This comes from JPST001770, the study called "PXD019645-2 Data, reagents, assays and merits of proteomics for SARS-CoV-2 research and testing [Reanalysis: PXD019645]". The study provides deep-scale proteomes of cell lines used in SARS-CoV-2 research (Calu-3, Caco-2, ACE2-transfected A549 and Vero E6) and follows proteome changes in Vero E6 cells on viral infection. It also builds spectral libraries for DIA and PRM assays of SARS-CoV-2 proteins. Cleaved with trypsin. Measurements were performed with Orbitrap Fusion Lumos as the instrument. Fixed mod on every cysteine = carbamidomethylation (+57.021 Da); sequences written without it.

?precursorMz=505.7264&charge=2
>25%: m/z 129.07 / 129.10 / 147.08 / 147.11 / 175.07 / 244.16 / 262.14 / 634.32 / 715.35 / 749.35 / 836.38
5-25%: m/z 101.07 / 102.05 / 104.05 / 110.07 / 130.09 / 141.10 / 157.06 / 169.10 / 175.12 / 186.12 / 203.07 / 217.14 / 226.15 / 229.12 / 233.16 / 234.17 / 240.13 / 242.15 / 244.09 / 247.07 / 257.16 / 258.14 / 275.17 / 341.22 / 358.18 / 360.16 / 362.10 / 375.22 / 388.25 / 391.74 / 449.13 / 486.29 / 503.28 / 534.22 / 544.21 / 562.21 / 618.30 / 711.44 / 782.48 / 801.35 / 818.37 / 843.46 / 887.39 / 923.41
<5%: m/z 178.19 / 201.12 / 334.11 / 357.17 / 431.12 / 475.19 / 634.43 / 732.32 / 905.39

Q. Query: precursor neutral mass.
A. Evaluating 2 × (m/z − 1.00728) gives 1009.438 Da.

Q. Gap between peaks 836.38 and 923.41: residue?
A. For a gap of 87.03, the match is serine (S), with residue mass 87.03.

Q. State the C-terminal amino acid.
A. Lysine [K].

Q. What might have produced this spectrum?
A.
#1 SSSDMDLQK - 99%

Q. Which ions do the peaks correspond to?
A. immonium Q 101.07, immonium M 104.05, y(1)-H2O 129.10, y(1)-NH3 130.09, a(2) 147.08, y(1) 147.11, b(2)-H2O 157.06, b(2) 175.07, internal DL-CO 201.12, internal SD 203.07, internal DL 229.12, internal LQ 242.15, b(3)-H2O 244.09, internal DM 247.07, y(2)-H2O 257.16, y(2)-NH3 258.14, y(2) 275.17, internal SDM 334.11, internal DLQ 357.17, internal MDL 360.16, internal DMD 362.10, y(3) 388.25, internal SDMD 449.13, internal DMDL 475.19, y(4) 503.28, y(5) 634.32, y(6)-NH3 732.32, y(6) 749.35, y(7)-H2O 818.37, y(7) 836.38, y(8) 923.41

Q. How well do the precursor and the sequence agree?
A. The error is -0.4 ppm relative to the theoretical m/z of 505.7266.

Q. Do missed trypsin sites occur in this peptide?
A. No missed cleavages.

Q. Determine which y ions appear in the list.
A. y1, y2, y3, y4, y5, y6, y7 and y8.